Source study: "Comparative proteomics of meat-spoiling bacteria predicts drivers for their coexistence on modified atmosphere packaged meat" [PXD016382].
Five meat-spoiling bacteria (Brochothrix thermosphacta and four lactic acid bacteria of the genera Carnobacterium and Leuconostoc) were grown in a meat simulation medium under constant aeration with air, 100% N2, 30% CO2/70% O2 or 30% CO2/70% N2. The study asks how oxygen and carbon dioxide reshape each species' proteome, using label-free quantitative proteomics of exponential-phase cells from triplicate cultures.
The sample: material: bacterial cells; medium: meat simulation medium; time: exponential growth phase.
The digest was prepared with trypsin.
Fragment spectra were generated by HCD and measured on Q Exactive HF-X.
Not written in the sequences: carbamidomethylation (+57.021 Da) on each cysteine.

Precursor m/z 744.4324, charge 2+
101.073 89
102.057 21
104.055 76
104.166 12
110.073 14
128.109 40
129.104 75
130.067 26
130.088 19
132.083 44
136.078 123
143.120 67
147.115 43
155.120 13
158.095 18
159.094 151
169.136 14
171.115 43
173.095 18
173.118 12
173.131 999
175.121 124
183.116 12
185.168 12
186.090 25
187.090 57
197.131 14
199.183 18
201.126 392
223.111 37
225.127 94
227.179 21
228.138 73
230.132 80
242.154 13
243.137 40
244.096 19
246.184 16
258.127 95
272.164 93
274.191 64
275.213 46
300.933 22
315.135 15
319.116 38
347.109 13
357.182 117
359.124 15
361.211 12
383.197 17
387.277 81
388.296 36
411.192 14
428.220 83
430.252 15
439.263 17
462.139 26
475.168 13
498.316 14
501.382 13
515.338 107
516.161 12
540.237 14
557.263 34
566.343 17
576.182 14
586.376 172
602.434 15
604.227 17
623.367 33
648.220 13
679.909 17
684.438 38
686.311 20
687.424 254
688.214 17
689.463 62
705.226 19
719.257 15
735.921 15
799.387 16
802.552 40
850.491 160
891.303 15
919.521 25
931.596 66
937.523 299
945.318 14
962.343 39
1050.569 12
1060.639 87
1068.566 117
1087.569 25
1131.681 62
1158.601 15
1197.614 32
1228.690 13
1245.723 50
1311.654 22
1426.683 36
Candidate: (+42.01)-SINAEEISTIIKK
Assignment confidence: near certain, 99%
Formula: C65H114N16O23
Mass error: +17.4 ppm
Share of listed intensity explained: 20%
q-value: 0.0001
From protein: ATP synthase subunit alpha (atpA, A0A1D2K0N9)
Residues: 2-14
Measured neutral mass: 1486.850 Da
Order taken from the database: none
Fragment ions:
102.06 a1
129.10 y1-H2O
130.09 y1-NH3
147.12 y1
225.13 b2-H2O
243.14 b2
275.21 y2
357.18 b3
388.30 y3
411.19 b4-NH3
428.22 b4
501.38 y4
540.24 b5-NH3
557.26 b5
566.34 y10++
602.43 y5
623.37 y11++
679.91 y12++
686.31 b6
689.46 y6
735.92 p-NH3++
799.39 b7
802.55 y7
931.60 y8
1060.64 y9
1131.68 y10
1228.69 y11-NH3
1245.72 y11